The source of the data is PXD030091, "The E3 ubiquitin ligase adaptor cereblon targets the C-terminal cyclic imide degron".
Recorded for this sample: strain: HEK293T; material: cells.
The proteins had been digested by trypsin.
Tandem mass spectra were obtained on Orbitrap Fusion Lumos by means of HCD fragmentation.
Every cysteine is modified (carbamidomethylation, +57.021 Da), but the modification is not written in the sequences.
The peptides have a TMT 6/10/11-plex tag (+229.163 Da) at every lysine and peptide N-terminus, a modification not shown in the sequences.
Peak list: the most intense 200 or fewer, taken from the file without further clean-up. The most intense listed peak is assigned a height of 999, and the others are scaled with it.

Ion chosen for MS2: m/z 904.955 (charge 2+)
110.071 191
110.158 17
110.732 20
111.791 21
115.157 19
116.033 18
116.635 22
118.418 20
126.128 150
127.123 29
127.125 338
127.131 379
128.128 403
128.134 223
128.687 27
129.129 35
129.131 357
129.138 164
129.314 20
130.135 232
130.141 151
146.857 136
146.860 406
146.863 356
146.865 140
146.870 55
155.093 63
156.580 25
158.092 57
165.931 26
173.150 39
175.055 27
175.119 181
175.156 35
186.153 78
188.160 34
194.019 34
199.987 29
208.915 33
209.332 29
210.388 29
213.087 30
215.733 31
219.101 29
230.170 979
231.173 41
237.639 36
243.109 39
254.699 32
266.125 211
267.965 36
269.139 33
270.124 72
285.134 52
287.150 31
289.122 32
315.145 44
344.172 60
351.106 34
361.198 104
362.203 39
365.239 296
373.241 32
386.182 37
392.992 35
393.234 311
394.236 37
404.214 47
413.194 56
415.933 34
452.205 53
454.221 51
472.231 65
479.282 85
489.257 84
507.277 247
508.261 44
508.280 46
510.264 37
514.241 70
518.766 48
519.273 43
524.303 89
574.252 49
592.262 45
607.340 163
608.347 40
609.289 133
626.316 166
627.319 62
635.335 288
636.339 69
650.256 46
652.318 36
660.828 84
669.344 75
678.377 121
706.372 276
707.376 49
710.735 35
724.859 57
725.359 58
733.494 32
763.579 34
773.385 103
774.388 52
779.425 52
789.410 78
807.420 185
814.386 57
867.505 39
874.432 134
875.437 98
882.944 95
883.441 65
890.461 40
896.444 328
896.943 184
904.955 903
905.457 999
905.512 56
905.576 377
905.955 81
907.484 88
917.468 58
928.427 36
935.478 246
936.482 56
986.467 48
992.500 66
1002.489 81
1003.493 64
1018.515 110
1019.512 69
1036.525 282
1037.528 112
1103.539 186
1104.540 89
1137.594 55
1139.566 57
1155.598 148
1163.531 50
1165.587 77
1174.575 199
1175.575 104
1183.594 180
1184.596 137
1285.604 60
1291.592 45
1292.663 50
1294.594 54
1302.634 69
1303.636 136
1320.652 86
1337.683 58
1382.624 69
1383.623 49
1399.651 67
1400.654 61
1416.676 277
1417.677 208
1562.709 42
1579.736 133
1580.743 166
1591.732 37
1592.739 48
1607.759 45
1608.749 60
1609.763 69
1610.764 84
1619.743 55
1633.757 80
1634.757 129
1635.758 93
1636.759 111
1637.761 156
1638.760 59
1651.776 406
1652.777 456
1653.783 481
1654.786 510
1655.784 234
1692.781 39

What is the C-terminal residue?
Arginine [R].

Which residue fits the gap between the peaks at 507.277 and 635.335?
The distance between the peaks is 128.058, which fits the residue mass of glutamine (Q), 128.059.

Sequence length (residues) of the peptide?
Length: 12 residues.

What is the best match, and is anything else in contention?
YNQATQTFHQWR
P(correct): 0.99

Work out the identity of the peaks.
175.12 -> y1 +R | 361.20 -> y2 +W | 489.26 -> y3 +Q | 626.32 -> y4 +H | 773.39 -> y5 +F | 874.43 -> y6 +T | 1002.49 -> y7 +Q | 1103.54 -> y8 +T | 1174.58 -> y9 +A | 1302.63 -> y10 +Q | 1416.68 -> y11 +N | 393.23 -> b1 +Y | 507.28 -> b2 +N | 635.34 -> b3 +Q | 706.37 -> b4 +A | 807.42 -> b5 +T | 935.48 -> b6 +Q | 1036.53 -> b7 +T | 1183.59 -> b8 +F | 1320.65 -> b9 +H | 660.83 -> b9++ | 724.86 -> b10++ +Q | 158.09 -> y1-NH3 | 344.17 -> y2-NH3 | 472.23 -> y3-NH3 | 609.29 -> y4-NH3 | 1285.60 -> y10-NH3 | 1399.65 -> y11-NH3 | 789.41 -> b5-H2O | 917.47 -> b6-H2O | 1018.52 -> b7-H2O | 1165.59 -> b8-H2O | 1303.64 -> b9-NH3 | 652.32 -> b9-NH3++ | 365.24 -> a1 | 479.28 -> a2 | 607.34 -> a3 | 678.38 -> a4 | 779.43 -> a5 | 907.48 -> a6 | 1155.60 -> a8 | 1292.66 -> a9 | 896.44 -> p-NH3++ | 904.96 -> p++ | 243.11 -> internal NQ | 266.13 -> internal HQ | 285.13 -> internal FH | 287.15 -> internal QW-CO | 315.15 -> internal QW | 386.18 -> internal TFH | 413.19 -> internal FHQ | 452.21 -> internal HQW | 514.24 -> internal QTFH | 110.07 -> Imm-H | 230.17 -> whole tag | 126.13 -> reporter | 127.12 -> reporter | 127.13 -> reporter | 127.13 -> reporter | 128.13 -> reporter | 128.13 -> reporter | 129.13 -> reporter | 129.13 -> reporter | 129.14 -> reporter | 130.14 -> reporter | 130.14 -> reporter | 231.17 -> whole tag isotope | 362.20 -> y2 isotope | 394.24 -> b1 isotope | 508.28 -> b2 isotope | 608.35 -> a3 isotope | 627.32 -> y4 isotope | 636.34 -> b3 isotope | 707.38 -> b4 isotope | 725.36 -> b10++ isotope | 774.39 -> y5 isotope | 875.44 -> y6 isotope | 896.94 -> p-NH3++ isotope | 905.46 -> p++ isotope | 905.96 -> p++ 2nd isotope | 936.48 -> b6 isotope | 1003.49 -> y7 isotope | 1019.51 -> b7-H2O isotope | 1037.53 -> b7 isotope | 1104.54 -> y8 isotope | 1175.58 -> y9 isotope | 1184.60 -> b8 isotope | 1400.65 -> y11-NH3 isotope | 1417.68 -> y11 isotope